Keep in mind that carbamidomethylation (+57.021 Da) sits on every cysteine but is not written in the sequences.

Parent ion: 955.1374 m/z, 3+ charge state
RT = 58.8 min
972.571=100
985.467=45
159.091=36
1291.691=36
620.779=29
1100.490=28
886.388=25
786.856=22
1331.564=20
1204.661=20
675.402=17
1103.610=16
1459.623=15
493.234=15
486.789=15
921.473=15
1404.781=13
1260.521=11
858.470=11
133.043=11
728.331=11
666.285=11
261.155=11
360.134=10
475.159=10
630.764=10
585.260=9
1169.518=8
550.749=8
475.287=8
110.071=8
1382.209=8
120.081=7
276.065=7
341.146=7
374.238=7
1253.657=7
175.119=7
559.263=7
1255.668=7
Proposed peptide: LPSPM[Oxidation]GESAVDCAQLSTMPTVSLTIGGK (confidence 45%); alternatively IPSPM[Oxidation]GESAVDCAQLSTMPTVSLTIGGK (confidence 45%); alternatively PLSPM[Oxidation]GESAVDCAQLSTMPTVSLTIGGK (confidence 10%)
Precursor neutral mass: 2862.390 Da
Ion assignments for the first candidate:
972.571=100 y10
985.467=45 b10
159.091=36 none
1291.691=36 y13
620.779=29 none
1100.490=28 b11
886.388=25 b9
786.856=22 none
1331.564=20 b13
1204.661=20 y12
675.402=17 y7
1103.610=16 y11
1459.623=15 b14
493.234=15 none
486.789=15 y10^2+
921.473=15 none
1404.781=13 y14
1260.521=11 b12
858.470=11 none
133.043=11 immonium C(cam)
728.331=11 b7
666.285=11 none
261.155=11 y3
360.134=10 internal CAQ
475.159=10 internal DCAQ
630.764=10 none
585.260=9 none
1169.518=8 none
550.749=8 none
475.287=8 y5
110.071=8 none
1382.209=8 none
120.081=7 none
276.065=7 internal DC
341.146=7 none
374.238=7 y4
1253.657=7 none
175.119=7 none
559.263=7 none
1255.668=7 none

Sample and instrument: Experimental condition: organism: Brassica napus; material: rapeseed protein isolate; extract: alkaline extraction, acid precipitation, soluble at pH 7.2, ultrafiltration 3 kDa. Enzymatic digestion was performed using trypsin. Instrument: Orbitrap Exploris 480 (fragmentation by HCD).